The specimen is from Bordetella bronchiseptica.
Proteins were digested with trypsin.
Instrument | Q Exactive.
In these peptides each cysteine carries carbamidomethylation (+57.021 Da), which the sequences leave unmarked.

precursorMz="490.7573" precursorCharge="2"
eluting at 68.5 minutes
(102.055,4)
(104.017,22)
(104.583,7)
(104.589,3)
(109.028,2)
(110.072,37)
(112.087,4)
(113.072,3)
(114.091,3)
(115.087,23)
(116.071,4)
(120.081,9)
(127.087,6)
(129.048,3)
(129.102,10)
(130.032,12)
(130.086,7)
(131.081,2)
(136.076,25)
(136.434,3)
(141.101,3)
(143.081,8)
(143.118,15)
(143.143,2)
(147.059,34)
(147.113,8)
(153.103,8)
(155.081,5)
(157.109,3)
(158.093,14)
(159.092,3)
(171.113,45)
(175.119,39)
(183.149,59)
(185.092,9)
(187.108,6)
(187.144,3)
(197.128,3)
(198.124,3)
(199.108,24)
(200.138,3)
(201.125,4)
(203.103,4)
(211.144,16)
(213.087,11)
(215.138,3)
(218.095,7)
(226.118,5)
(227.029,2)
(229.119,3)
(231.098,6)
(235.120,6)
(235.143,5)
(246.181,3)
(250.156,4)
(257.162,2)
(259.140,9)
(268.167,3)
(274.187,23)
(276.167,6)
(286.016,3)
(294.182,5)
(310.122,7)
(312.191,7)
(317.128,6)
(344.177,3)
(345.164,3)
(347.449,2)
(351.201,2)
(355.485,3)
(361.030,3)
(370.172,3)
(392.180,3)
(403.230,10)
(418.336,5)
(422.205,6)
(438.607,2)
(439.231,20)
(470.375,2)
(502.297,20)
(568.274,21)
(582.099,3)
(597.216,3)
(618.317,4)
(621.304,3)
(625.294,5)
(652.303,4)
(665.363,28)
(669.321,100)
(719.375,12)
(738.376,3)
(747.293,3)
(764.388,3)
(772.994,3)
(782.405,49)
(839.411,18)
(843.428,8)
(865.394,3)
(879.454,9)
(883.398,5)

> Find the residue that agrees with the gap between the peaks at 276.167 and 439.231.
The observed gap, 163.064, agrees with the residue mass of tyrosine (Y), 163.063.

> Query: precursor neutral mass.
Neutral mass: 979.500 Da; formula: (m/z − 1.00728) × 2.

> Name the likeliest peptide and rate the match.
TPITEYTR
Assignment confidence: confident, 99%

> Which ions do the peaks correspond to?
102.055 imm E
112.087 imm R-17
136.076 imm Y
157.109 y1-18
158.093 y1-17
171.113 a2
175.119 y1
199.108 b2
259.140 y2-17
276.167 y2
294.182 b3-18
312.191 b3
422.205 y3-17
439.231 y3
568.274 y4
669.321 y5
764.388 y6-18
782.405 y6
879.454 y7

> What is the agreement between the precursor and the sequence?
The error is +2.6 ppm, given a calculated m/z of 490.7560.

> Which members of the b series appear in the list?
b2 and b3.

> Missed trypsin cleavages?
None were missed.

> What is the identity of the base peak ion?
At m/z 669.321 the ion is y5, which denotes the last 5 residues (TEYTR), charge 1+.